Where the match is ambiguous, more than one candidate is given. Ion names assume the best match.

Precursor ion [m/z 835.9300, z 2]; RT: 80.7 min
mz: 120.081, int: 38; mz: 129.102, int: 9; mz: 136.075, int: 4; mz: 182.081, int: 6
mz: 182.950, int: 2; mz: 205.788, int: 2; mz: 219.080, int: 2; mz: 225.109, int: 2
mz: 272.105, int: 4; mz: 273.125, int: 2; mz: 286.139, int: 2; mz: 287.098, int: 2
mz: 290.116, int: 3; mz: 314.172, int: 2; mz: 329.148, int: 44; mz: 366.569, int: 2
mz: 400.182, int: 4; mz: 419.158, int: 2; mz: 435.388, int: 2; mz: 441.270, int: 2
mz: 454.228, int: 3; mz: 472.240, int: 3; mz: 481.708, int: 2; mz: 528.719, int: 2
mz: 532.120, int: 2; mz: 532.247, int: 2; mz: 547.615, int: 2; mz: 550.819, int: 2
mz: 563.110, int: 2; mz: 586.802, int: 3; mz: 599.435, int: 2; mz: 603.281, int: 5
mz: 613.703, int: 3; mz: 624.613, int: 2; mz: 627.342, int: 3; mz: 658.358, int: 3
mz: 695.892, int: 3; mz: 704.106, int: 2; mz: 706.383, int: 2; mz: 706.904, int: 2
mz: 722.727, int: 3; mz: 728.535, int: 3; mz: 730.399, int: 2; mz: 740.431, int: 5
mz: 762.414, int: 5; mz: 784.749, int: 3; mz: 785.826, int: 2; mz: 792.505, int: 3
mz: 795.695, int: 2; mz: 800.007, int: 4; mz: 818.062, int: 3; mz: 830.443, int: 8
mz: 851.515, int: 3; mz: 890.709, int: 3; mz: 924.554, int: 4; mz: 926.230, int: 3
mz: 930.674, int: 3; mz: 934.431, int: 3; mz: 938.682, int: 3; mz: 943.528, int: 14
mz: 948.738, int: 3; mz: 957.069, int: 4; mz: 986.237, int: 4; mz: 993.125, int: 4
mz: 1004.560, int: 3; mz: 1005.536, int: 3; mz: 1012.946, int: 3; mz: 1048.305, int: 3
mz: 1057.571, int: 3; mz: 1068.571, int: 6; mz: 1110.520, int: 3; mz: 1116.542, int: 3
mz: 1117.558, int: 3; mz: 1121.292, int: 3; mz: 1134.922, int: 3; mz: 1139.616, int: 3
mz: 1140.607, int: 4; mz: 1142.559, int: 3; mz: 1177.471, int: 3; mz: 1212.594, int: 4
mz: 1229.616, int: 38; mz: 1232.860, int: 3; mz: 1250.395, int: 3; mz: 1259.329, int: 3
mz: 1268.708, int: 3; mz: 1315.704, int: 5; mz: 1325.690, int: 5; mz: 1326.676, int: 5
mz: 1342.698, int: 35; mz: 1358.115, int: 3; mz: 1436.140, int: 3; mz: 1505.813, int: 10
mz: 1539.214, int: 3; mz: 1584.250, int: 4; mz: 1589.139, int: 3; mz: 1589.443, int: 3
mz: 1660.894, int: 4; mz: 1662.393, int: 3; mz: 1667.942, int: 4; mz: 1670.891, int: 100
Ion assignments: y1+ +Y at 182.08, y2+ +F at 329.15, y9+ at 1068.57, y10+ +A at 1139.62, b2+ +MS at 219.08, b3+ +A at 290.12, b4+ +E at 419.16, b5+ +L at 532.25, b6+ +A at 603.28, b8+ +KV at 830.44, b9+ +I at 943.53, b10+ +N at 1057.57, b11++ +D at 586.80, b12+ +G at 1229.62, b13+ +L at 1342.70, b3-H2O+ at 272.11, b12-NH3+ at 1212.59, internal DGL at 286.14, internal NDG at 287.10, internal AEL at 314.17, internal INDG at 400.18, imm. F at 120.08, imm. Y at 136.08
First choice: MSAELAKVINDGLFY
Match confidence: confident
Mods: none; Calculated mass: 1669.8385 Da; Precursor mass error: +4.1 ppm; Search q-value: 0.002; From protein: La-related protein 1 (LARP1, Q6PKG0); Residues: 671-685; Protein's organism: Homo sapiens; Neutral mass: 1669.845 Da; Order taken from the database: M1-S2, K7-V8

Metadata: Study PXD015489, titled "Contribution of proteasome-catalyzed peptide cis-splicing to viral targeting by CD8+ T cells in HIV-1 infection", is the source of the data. Sample species: Homo sapiens. Experimental condition: strain: C8166; material: T cell line cells; treatment: HIV-1 IIIB infection; extract: HLA class I-bound peptides (W6/32 immunoprecipitation). The peptides were analyzed without enzymatic digestion. Mass spectrometer used: Orbitrap Fusion Lumos.